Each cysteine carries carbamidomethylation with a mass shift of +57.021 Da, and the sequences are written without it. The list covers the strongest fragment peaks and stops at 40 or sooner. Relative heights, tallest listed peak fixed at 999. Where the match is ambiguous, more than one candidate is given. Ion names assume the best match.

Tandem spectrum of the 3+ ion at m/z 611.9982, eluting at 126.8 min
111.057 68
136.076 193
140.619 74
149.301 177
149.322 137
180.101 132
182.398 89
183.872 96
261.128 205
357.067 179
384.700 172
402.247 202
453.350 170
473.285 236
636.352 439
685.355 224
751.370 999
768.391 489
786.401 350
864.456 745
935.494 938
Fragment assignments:
| m/z | ion |
|---|---|
| 402.247 | y3 |
| 473.285 | y4 |
| 636.352 | y5 |
| 751.370 | y6 |
| 864.456 | y7 |
| 935.494 | y8 |
| 261.128 | b2 |
| 685.355 | b6 |
| 786.401 | b7 |
| 768.391 | b7-H2O |
| 136.076 | immonium Y |
Candidates, best first:
1. IM(ox)LPDVTIALDYALNR (99%)
Modified residues: oxidation on M2
Formula: C82H136N20O25S
Theoretical neutral mass: 1832.9706 Da
Bond coverage: 9 of 15
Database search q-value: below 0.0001
Protein: Adenylosuccinate lyase (purB, Q99SX9)
Measured neutral mass: 1832.973 Da

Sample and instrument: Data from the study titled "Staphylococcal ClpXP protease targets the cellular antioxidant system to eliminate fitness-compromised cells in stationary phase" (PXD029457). Organism(s): Staphylococcus aureus. Cleavage enzyme: trypsin. Acquisition was done on Orbitrap Fusion Lumos.